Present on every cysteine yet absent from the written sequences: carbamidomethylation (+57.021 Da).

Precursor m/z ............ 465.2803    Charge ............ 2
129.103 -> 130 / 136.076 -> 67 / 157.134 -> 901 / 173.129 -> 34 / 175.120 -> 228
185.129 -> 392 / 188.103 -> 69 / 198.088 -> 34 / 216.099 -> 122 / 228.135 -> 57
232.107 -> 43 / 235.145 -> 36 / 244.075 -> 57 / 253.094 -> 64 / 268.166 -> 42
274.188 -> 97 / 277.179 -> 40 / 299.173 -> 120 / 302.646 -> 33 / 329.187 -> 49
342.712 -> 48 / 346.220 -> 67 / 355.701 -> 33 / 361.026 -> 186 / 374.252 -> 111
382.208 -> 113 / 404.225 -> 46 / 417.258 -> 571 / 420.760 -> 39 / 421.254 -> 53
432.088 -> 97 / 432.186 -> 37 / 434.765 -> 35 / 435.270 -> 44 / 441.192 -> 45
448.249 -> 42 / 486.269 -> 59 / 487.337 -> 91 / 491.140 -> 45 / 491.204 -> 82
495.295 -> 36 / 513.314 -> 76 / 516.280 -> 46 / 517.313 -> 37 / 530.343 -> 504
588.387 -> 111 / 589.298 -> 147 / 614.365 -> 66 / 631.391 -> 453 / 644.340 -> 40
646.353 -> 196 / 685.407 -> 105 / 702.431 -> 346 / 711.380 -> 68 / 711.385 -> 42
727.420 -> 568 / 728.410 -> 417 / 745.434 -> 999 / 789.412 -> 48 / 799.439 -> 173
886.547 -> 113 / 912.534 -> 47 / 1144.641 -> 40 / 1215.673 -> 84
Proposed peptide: ALNTLAK[Carbamyl]R
Match confidence: 90%
Mods: carbamylation on K7
Calculated mass: 928.5454 Da
Error: +0.7 ppm
Share of listed intensity explained: 64%
Protein match: Uncharacterized protein (HWQ14_14500, A0A7H8UG22)
Residues: 339-346
Neutral mass: 928.546 Da
Marked peaks:
745.434  y6
157.134  a2
417.258  y3
727.420  y6-H2O
530.343  y4
631.391  y5
728.410  y6-NH3
185.129  b2
175.120  y1
216.099  int(NT)
299.173  b3
382.208  b4-H2O
188.103  int(NT-CO)
346.220  y2
614.365  y5-NH3
228.135  int(LN)
421.254  y7-NH3²⁺
329.187  int(LNT)
420.760  y7-H2O²⁺
495.295  b5-H2O
198.088  int(NT-H2O)

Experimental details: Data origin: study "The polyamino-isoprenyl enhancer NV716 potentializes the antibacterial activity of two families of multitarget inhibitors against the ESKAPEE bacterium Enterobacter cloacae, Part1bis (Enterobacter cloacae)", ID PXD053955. Origin (species): Enterobacter cloacae. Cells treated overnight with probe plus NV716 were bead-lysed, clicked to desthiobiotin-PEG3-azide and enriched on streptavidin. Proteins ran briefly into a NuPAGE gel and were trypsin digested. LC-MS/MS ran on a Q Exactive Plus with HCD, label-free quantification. Experimental condition: strain: ATCC 23355; material: cell lysate; extract: streptavidin enrichment of click-labelled proteins. Proteolytic enzyme: trypsin. Instrument | Q Exactive Plus. Fragments with a clear isotope pattern were recalculated as singly charged ions.